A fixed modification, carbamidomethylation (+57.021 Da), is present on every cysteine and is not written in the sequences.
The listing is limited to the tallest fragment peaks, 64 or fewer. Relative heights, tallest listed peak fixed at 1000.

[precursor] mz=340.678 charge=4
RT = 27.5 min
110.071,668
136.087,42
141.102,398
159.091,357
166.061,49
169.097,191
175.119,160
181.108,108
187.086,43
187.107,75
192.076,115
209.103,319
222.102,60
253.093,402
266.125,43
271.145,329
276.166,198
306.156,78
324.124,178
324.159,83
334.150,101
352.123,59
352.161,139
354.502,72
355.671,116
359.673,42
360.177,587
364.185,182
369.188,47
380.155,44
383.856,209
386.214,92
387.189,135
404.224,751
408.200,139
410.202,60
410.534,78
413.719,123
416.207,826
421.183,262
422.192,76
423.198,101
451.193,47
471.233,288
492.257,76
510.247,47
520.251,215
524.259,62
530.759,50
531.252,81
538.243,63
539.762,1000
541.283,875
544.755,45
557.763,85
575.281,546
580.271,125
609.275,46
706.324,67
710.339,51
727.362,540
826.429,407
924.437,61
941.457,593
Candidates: {"IPAHDVWHQTR": "99%"}
PTMs: none
Molecular formula: C61H90N20O16
Bond coverage: 10 of 10
Protein: Sphingomyelin phosphodiesterase (SMPD1, P17405)
Position in protein: 281-291
Observed mass: 1358.683 Da
Assigned peaks: 110.071 imm(H); 141.102 PA-CO internal; 159.091 imm(W); 169.097 PA internal; 175.119 y1; 181.108 AH-CO internal; 209.103 AH internal; 253.093 HD internal; 266.125 HQ internal; 271.145 y4²⁺; 276.166 y2; 306.156 PAH internal; 352.161 HDV internal; 355.671 y5-NH3²⁺; 360.177 y8³⁺; 364.185 y5²⁺; 383.856 y9³⁺; 386.214 y3-H2O; 404.224 y3; 413.719 y6²⁺; 416.207 y10³⁺; 421.183 PAHD internal; 423.198 AHDV internal; 471.233 y7²⁺; 520.251 PAHDV internal; 524.259 y4-NH3; 530.759 y8-H2O²⁺; 531.252 y8-NH3²⁺; 538.243 HDVW internal; 539.762 y8²⁺; 541.283 y4; 575.281 y9²⁺; 710.339 y5-NH3; 727.362 y5; 826.429 y6; 924.437 y7-NH3; 941.457 y7

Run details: Material from Homo sapiens was analysed. The fragmentation method was HCD.